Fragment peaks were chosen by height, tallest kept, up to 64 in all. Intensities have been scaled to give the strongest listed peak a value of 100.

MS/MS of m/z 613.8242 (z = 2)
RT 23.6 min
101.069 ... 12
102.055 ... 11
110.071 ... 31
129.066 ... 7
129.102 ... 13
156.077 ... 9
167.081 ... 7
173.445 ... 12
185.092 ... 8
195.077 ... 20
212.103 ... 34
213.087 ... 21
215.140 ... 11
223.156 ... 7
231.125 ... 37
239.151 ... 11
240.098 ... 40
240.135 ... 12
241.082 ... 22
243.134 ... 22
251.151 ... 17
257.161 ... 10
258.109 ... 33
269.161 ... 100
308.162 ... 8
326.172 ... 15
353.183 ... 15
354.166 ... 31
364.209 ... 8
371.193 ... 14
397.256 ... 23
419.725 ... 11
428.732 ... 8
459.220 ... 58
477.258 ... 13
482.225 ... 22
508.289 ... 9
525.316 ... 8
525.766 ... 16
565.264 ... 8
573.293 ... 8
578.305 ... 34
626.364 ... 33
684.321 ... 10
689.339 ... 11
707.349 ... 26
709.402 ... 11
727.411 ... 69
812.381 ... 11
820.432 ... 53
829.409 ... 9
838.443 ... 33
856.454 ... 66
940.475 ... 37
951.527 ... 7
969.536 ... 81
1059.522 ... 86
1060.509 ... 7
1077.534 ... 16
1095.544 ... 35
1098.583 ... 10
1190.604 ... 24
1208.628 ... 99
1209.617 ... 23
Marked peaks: y(2) +HL at 269.16; y(3) +K at 397.26; y(4) +Q at 525.32; y(5) +T at 626.36; y(6) +T at 727.41; y(6)(2+) at 364.21; y(7) +E at 856.45; y(7)(2+) at 428.73; y(8) +L at 969.54; y(9) +E at 1098.58; b(2) +QE at 258.11; b(3) +L at 371.19; b(9) at 1095.54; y(2)-18 at 251.15; y(4)-17 at 508.29; y(6)-18 at 709.40; y(7)-18 at 838.44; y(7)-18(2+) at 419.73; y(8)-18 at 951.53; b(2)-18 at 240.10; b(2)-17 at 241.08; b(3)-18 at 353.18; b(3)-17 at 354.17; b(4)-18 at 482.23; b(6)-18 at 684.32; b(7)-18 at 812.38; b(8)-18 at 940.48; b(9)-18 at 1077.53; a(1) at 101.07; internal-EL-28 at 215.14; internal-EL at 243.13; internal-QK at 257.16; imm E at 102.06; imm H at 110.07
Putative IDs:
1. QELETTQKHL, firm
Chemical formula: C52H87N15O19 | Calculated monoisotopic mass: 1225.6303 Da | Intensity explained: 56% | Bonds covered: 9 of 9 | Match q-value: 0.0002

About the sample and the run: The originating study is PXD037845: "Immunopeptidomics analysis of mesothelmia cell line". Sample species: Homo sapiens. The experiment did not involve protease digestion of the sample. For these measurements the instrument was Orbitrap Fusion.